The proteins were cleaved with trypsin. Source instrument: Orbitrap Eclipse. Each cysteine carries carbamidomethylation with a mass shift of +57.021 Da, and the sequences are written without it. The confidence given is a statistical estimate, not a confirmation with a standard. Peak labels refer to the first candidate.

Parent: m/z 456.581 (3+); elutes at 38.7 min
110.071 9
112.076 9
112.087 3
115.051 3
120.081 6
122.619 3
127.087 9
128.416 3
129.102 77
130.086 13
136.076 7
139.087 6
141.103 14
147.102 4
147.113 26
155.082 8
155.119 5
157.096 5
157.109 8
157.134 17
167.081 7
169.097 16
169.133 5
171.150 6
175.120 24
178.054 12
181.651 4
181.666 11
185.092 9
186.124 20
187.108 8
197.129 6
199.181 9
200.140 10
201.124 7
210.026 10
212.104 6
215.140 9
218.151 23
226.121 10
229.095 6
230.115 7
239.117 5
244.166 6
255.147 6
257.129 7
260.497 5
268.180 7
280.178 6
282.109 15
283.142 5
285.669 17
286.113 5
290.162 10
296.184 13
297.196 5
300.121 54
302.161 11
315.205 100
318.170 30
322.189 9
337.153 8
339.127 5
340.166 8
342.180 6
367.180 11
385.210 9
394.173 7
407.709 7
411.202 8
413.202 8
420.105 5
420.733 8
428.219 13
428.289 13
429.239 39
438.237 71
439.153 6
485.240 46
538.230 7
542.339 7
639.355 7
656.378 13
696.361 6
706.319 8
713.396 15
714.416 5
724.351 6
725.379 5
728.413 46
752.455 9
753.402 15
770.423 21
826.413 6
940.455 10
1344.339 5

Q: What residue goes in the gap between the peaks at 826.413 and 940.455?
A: gap=114.042; residue=asparagine (N); residue mass=114.043

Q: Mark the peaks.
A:
147.113 → y1
218.151 → y2
315.205 → y3
428.289 → y4
542.339 → y5
656.378 → y6
713.396 → y7
770.423 → y8
186.124 → b2
485.240 → b5
826.413 → b9
940.455 → b10
129.102 → y1-18
130.086 → y1-17
200.140 → y2-18
201.124 → y2-17
297.196 → y3-18
639.355 → y6-17
696.361 → y7-17
753.402 → y8-17
169.097 → b2-17
229.095 → internal GGN
282.109 → internal PSD-18
300.121 → internal PSD
342.180 → internal NNL
428.219 → internal KPSD

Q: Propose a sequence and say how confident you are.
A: GKPSDLGGNNLPAK
Est. probability: 99%

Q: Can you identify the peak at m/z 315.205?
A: m/z 315.205 is labelled y3, which refers to the last 3 residues (PAK), charge 1+.

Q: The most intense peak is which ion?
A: The peak at m/z 315.205 is assigned to y3, which represents the last 3 residues (PAK), charge 1+.